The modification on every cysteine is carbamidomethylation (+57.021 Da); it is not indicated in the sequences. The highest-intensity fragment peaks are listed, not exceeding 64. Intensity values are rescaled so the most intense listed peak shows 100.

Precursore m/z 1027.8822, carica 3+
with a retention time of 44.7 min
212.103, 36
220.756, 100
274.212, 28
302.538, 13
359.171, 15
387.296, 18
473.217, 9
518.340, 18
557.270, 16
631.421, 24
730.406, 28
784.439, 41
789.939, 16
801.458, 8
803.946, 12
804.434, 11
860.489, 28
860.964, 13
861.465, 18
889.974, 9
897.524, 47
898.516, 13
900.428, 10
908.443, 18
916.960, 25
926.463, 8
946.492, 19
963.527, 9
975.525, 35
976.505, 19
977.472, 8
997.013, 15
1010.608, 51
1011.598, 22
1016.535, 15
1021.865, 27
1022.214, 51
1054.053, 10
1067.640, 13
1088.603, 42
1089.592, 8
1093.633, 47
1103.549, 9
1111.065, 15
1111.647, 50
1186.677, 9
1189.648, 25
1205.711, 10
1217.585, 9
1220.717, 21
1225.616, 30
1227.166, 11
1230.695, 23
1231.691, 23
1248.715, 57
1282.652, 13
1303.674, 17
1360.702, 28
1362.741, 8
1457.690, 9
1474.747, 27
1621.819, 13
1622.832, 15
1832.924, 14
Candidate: not identified
Measured neutral mass: 3080.625 Da

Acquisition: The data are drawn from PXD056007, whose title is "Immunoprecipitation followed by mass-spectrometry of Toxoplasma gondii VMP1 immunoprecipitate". This one is from Toxoplasma gondii RH. Sample details: strain: RH TIR1; material: tachyzoites grown in human foreskin fibroblasts; genotype: parental (RHTIR1); treatment: no auxin (IAA); time: 48 h post-infection; extract: anti-HA immunoprecipitate. Digested with trypsin. Measured on Q Exactive HF (HCD).